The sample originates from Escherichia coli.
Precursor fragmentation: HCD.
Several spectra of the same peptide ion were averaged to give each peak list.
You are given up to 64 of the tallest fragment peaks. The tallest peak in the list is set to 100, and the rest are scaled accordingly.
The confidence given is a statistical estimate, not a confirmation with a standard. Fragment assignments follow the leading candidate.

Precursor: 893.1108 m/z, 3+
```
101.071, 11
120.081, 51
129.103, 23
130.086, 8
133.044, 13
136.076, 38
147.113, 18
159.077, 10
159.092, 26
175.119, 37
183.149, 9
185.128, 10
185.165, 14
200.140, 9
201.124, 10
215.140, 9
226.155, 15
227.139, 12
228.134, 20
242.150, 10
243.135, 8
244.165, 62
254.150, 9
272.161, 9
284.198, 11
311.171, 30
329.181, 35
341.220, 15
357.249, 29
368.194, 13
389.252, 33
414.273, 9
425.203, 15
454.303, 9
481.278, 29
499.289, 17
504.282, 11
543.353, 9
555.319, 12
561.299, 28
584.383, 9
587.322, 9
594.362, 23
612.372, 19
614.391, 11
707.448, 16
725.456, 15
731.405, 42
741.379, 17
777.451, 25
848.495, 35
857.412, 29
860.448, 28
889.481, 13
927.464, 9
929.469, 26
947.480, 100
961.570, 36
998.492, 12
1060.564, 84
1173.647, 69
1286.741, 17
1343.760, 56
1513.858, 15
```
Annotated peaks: 147.113 is y1 +K, 244.165 is y2 +P, 357.249 is y3 +L, 543.353 is y5 +SV, 614.391 is y6 +A, 777.451 is y7 +Y, 848.495 is y8 +A, 961.570 is y9 +I, 228.134 is b2 +QV, 555.319 is b5 +DVL, 741.379 is b7 +GE, 927.464 is b8 +W, 998.492 is b9 +A, 129.103 is y1-H2O, 130.086 is y1-NH3, 226.155 is y2-H2O, 227.139 is y2-NH3, 425.203 is b4-NH3, 101.071 is a1, 200.140 is a2, 284.198 is int VIA, 133.044 is Imm-C(cam), 136.076 is Imm-Y, 159.092 is Imm-W
Ranking:
#1 QVDVLGEWAGDADC[Carbamidomethyl]TVIAYASVLPK (0.99)
Explained intensity: 33%
Bond coverage: 13 of 24
Order not shown by the fragments: Q1-V2, D3-L5, G6-E7, G10-V16, S21-V22